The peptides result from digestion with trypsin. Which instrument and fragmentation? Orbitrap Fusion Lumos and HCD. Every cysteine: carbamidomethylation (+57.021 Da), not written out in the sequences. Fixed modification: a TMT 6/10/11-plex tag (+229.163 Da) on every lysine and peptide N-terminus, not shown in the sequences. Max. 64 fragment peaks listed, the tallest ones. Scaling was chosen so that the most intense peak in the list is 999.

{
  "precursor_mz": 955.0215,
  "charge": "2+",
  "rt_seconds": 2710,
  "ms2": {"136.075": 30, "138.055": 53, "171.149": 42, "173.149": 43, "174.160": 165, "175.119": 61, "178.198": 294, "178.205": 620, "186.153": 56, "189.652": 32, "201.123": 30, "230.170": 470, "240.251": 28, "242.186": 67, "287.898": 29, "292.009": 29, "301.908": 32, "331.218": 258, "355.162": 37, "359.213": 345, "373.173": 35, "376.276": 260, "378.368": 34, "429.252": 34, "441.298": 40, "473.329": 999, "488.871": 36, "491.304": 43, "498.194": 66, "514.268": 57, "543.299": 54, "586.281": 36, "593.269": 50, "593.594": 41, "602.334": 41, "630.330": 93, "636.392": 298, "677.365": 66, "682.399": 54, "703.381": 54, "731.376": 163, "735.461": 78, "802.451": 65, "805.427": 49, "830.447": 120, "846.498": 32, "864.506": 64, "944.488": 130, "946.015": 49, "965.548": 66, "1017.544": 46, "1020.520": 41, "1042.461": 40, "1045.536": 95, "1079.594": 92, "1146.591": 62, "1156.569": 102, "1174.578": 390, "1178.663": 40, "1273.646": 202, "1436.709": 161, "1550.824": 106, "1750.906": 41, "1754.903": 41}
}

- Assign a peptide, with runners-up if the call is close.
  EPSSTVNTEVYPK
Reliability: almost certain, 99%

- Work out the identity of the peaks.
  473.33 -> y2, 230.17 -> intact tag, 1174.58 -> b9, 359.21 -> b1, 636.39 -> y3, 376.28 -> y1, 331.22 -> a1, 1273.65 -> b10, 731.38 -> b5, 1436.71 -> b11, 944.49 -> b7, 830.45 -> b6, 1550.82 -> y12, 1156.57 -> b9-H2O, 1045.54 -> b8, 630.33 -> b4, 1079.59 -> y7, 735.46 -> y4, 965.55 -> y6, 802.45 -> a6, 864.51 -> y5, 1146.59 -> a9, 543.30 -> b3, 703.38 -> a5, 946.02 -> p-H2O 2+, 1017.54 -> a8, 602.33 -> a4, 1178.66 -> y8, 586.28 -> internal PSSTVN, 373.17 -> internal PSST, 846.50 -> y5-H2O, 136.08 -> immonium Y, 201.12 -> internal TV

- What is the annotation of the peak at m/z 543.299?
  m/z 543.299 is assigned as b3, that is, the first 3 residues (EPS), charge 1+.